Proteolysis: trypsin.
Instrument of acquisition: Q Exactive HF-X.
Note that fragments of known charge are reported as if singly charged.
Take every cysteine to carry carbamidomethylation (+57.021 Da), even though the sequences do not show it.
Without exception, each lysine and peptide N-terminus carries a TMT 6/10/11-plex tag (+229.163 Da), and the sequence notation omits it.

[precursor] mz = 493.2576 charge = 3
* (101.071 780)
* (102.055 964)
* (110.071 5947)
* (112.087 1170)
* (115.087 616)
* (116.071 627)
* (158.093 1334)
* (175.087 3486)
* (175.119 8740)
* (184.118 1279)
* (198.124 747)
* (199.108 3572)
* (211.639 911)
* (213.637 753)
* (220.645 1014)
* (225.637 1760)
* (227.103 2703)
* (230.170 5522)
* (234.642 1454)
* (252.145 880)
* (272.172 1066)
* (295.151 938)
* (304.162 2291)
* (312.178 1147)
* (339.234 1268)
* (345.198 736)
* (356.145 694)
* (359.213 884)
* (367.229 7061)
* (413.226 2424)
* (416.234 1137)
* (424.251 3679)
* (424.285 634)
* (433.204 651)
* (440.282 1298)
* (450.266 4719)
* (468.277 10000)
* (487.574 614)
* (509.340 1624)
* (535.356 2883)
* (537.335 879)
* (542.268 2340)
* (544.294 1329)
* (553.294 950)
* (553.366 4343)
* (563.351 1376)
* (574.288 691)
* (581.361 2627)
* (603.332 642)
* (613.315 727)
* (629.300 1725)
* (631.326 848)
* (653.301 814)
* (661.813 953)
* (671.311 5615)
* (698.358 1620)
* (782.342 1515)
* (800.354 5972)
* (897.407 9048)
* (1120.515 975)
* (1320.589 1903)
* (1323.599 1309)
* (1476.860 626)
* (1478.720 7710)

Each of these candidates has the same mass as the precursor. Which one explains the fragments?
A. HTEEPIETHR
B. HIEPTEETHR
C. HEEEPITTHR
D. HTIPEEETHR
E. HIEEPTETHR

Candidate D. Matches among the b and y ions: 8 for A, 7 for B, 5 for C, 12 for D and 6 for E.

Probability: 99%
Peak identities: 468.277 = b2, 897.407 = y7, 175.119 = y1, 367.229 = b1, 800.354 = y6, 110.071 = imm. H, 671.311 = y5, 230.170 = tag ion, 450.266 = b2-H2O, 553.366 = a3, 199.108 = int. PE-CO, 227.103 = int. PE, 581.361 = b3, 413.226 = y3, 542.268 = y4, 225.637 = b2-H2O^2, 782.342 = y6-H2O, 234.642 = b2^2, 563.351 = b3-H2O, 158.093 = y1-NH3, 440.282 = a2, 184.118 = b1^2, 339.234 = a1, 112.087 = imm. R-NH3, 312.178 = y2, 102.055 = imm. E, 295.151 = y2-NH3, 653.301 = y5-H2O, 356.145 = int. PEE